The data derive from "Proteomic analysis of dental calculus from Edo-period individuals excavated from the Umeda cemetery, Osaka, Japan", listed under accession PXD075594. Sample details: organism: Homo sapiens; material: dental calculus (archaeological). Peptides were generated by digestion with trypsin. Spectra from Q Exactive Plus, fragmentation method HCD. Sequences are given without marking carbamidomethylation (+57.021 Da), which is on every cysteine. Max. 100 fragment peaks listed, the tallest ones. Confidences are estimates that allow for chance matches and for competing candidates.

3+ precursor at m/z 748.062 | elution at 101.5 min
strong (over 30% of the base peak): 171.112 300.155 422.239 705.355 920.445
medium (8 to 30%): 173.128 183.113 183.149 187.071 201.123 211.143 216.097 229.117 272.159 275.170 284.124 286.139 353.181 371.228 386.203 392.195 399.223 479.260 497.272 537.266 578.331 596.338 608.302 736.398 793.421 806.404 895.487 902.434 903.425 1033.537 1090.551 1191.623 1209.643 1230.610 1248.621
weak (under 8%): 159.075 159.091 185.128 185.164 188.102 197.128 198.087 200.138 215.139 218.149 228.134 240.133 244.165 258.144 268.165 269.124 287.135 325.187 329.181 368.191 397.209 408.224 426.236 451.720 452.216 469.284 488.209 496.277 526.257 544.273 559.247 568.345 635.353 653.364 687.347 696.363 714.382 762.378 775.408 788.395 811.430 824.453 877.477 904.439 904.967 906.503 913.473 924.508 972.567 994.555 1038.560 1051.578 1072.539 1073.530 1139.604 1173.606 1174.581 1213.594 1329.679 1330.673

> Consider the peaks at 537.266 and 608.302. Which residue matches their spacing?
Delta = 71.036; match: alanine (A) (residue mass 71.037).

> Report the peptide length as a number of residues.
24 amino acid residues.

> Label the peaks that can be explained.
159.075: int GT | 171.112: b(2) | 183.149: int PI-CO | 187.071: int GE | 188.102: int NT-CO | 197.128: int VP | 198.087: int NT-H2O | 200.138: y(2)-H2O | 201.123: y(2)-NH3 | 211.143: int PI | 216.097: int NT | 218.149: y(2) | 228.134: int LN | 229.117: int EV | 258.144: y(3)-NH3 | 268.165: int PIG | 272.159: a(3) | 275.170: y(3) | 284.124: int PAD | 286.139: int GEV | 287.135: int GGTA | 300.155: b(3) | 325.187: int PIGG | 329.181: int LNT | 353.181: y(7)++ | 371.228: a(4) | 386.203: int TGLN | 399.223: b(4) | 422.239: y(4) | 426.236: int LNTP | 451.720: y(9)-H2O++ | 452.216: y(9)-NH3++ | 488.209: int PADFG | 496.277: b(5) | 497.272: int PIGGTA | 537.266: y(5) | 559.247: int PADFGA | 608.302: y(6) | 687.347: y(7)-H2O | 705.355: y(7) | 788.395: y(8)-H2O | 806.404: y(8) | 824.453: b(9) | 877.477: b(10)-H2O | 895.487: b(10) | 902.434: y(9)-H2O | 903.425: y(9)-NH3 | 913.473: y(20)-H2O++ | 920.445: y(9) | 994.555: b(11) | 1033.537: y(10) | 1051.578: b(12) | 1072.539: y(11)-H2O | 1073.530: y(11)-NH3 | 1090.551: y(11) | 1174.581: y(12)-NH3 | 1209.643: b(14) | 1230.610: y(13)-H2O | 1248.621: y(13) | 1329.679: y(14)-H2O | 1330.673: y(14)-H2O iso1

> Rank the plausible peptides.
LGEVPIGGTAVGTGLNTPADFGAK
Reliability: 0.99

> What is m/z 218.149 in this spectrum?
The identity of the m/z 218.149 peak is y(2): the last 2 residues (AK), charge 1+.